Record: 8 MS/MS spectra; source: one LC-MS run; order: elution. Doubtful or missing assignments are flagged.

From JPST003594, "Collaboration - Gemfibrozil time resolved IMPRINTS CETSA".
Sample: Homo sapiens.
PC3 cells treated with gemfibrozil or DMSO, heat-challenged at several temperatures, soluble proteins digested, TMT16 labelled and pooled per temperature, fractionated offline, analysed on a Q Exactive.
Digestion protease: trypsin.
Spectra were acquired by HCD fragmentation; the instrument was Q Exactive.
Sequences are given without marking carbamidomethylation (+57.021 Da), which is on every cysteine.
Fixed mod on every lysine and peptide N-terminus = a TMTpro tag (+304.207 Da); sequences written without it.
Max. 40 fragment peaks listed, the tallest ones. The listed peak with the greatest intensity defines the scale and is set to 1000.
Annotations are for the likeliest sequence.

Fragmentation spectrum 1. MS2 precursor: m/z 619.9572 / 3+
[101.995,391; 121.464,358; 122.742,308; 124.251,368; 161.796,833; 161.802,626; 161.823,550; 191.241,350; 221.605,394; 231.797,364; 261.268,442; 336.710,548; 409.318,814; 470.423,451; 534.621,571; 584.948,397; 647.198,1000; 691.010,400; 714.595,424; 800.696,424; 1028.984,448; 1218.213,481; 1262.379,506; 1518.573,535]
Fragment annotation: no ion series assigned
Sequences that fit: no peptide assigned
Neutral mass: 1856.850 Da

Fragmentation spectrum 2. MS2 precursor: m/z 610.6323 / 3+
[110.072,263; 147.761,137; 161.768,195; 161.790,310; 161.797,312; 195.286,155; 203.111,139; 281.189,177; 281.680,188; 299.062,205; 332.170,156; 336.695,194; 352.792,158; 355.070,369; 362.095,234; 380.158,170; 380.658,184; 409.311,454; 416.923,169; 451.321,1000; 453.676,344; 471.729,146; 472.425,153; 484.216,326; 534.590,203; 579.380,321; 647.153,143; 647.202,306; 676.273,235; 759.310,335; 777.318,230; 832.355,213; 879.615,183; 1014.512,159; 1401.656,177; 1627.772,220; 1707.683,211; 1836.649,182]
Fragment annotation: no ion series assigned
Sequences that fit: unidentified
Neutral mass: 1828.875 Da

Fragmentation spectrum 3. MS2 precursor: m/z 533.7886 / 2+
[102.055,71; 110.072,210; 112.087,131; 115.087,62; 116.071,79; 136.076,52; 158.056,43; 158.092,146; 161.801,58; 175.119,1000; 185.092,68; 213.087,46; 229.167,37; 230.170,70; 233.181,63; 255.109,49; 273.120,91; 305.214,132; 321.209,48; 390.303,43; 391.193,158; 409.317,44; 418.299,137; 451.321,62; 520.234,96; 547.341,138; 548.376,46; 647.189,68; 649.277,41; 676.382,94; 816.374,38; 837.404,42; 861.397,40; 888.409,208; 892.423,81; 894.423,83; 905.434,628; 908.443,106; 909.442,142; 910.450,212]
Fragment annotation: no ion series assigned
Sequences that fit: no reliable match
Neutral mass: 1065.563 Da

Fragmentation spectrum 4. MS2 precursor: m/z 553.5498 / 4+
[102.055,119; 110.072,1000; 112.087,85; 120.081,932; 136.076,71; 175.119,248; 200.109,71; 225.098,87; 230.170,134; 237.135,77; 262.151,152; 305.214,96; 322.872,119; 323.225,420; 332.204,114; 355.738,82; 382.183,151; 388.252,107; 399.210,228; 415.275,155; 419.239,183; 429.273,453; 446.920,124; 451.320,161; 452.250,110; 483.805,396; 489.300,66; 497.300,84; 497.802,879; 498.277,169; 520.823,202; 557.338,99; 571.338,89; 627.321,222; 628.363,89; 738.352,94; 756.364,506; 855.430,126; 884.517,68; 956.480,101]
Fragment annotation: no ion series assigned
Sequences that fit: none found
Neutral mass: 2210.170 Da

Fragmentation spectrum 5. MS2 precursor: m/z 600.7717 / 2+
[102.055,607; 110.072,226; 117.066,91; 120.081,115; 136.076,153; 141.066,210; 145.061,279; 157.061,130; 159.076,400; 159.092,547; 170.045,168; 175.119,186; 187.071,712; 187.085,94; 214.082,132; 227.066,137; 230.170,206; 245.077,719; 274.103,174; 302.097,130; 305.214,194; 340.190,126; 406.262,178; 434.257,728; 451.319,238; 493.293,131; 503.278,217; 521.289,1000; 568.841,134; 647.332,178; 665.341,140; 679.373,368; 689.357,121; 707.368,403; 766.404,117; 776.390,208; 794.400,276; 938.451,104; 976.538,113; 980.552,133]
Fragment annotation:
- 434.257: b1 +E
- 521.289: b2 +S
- 707.368: b3 +W
- 794.400: b4 +S
- 938.451: b6 +SG
- 245.077: y2-H2O
- 302.097: y3-H2O
- 503.278: b2-H2O
- 689.357: b3-H2O
- 776.390: b4-H2O
- 406.262: a1
- 493.293: a2
- 679.373: a3
- 766.404: a4
- 117.066: SG-CO internal
- 145.061: SG internal
- 159.076: GE-CO internal
- 187.071: GE internal
- 274.103: SGE internal
- 102.055: immonium E
- 159.092: immonium W
- 305.214: intact tag
Sequences that fit:
#1 ESWSSGED (prob. 0.75)
#2 another sequence or form (prob. 0.25)
Neutral mass: 1199.529 Da

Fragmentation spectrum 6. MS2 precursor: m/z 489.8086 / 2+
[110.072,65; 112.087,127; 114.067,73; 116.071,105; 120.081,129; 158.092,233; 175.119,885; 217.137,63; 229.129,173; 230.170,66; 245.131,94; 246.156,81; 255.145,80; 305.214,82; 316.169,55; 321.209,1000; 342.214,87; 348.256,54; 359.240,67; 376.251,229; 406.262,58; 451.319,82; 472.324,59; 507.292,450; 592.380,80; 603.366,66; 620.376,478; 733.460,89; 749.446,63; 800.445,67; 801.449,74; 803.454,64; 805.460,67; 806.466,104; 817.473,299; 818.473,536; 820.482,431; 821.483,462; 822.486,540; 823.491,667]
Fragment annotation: no ion series assigned
Sequences that fit: none found
Neutral mass: 977.603 Da

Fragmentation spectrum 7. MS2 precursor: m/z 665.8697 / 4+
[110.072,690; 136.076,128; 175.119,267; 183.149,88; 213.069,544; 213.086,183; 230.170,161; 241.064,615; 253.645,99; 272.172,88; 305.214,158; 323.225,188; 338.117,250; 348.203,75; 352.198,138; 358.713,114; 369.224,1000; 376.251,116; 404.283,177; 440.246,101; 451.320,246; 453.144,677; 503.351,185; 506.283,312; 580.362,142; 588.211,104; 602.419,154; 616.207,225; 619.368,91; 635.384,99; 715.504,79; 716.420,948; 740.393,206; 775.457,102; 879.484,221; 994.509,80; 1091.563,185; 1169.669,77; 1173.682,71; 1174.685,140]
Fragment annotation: no ion series assigned
Sequences that fit: unassigned
Neutral mass: 2659.450 Da

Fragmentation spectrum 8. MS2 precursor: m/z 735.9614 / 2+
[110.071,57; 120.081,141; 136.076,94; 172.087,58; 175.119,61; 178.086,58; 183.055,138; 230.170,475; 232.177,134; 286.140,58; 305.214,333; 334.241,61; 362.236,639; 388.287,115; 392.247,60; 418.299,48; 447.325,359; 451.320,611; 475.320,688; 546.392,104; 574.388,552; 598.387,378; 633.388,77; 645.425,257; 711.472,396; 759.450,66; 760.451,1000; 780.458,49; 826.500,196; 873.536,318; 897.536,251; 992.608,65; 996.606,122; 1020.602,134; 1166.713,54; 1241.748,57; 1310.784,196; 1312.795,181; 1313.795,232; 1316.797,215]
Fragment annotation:
- 451.320: y1 +K
- 598.387: y2 +F
- 711.472: y3 +I
- 897.536: y5 +GE
- 996.606: y6 +V
- 362.236: b1 +G
- 475.320: b2 +L
- 574.388: b3 +V
- 760.451: b5 +GE
- 873.536: b6 +I
- 1020.602: b7 +F
- 334.241: a1
- 447.325: a2
- 546.392: a3
- 992.608: a7
- 286.140: VGE internal
- 120.081: immonium F
- 305.214: intact tag
Sequences that fit:
#1 GLVGEIFK (prob. 0.55)
#2 GLVGIEFK (prob. 0.15)
#3 another sequence or form (prob. 0.30)
These differ by one swap of neighbours.
Neutral mass: 1469.908 Da